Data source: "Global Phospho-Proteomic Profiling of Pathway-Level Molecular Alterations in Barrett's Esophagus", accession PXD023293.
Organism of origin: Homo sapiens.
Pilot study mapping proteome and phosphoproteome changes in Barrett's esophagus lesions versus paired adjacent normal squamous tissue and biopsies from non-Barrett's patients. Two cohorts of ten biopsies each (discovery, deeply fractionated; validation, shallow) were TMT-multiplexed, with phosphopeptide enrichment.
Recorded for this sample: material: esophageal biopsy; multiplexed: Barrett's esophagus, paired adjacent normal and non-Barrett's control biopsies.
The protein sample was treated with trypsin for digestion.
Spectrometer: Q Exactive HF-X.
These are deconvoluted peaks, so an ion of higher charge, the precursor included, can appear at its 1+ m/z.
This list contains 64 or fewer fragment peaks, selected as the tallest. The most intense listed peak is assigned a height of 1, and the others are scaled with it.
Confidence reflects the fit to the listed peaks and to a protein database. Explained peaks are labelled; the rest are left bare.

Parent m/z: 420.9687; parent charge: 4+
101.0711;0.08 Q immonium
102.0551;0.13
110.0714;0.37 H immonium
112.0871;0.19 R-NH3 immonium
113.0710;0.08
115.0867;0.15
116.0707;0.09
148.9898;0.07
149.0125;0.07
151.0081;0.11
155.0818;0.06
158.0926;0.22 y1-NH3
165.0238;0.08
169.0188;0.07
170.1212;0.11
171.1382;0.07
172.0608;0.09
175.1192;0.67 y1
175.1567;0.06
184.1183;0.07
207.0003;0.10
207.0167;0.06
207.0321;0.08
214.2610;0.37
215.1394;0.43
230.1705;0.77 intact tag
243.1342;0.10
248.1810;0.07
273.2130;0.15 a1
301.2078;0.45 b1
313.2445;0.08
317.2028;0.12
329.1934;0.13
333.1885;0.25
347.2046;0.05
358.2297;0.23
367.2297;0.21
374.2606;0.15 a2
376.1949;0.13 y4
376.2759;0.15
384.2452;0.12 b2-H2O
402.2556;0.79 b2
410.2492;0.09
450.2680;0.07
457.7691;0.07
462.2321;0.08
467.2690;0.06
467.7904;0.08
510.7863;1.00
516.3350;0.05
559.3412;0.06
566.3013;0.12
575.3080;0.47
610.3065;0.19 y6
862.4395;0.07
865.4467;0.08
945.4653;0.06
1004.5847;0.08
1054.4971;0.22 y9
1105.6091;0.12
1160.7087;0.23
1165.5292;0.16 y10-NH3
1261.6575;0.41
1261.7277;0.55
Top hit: [TMT6plex]-ATPQC[Carbamidomethyl]QRPHGSGR
Match probability: 99%
Lower-ranked matches: -
Modified residues: a TMT 6/10/11-plex tag on the N-terminus and carbamidomethylation on C5
Elemental formula: C65[13C]4H114N25[15N]O21S
Protein match: Rho GTPase-activating protein 6 (ARHGAP6, O43182)
Protein's organism: Homo sapiens
Precursor neutral mass: 1679.846 Da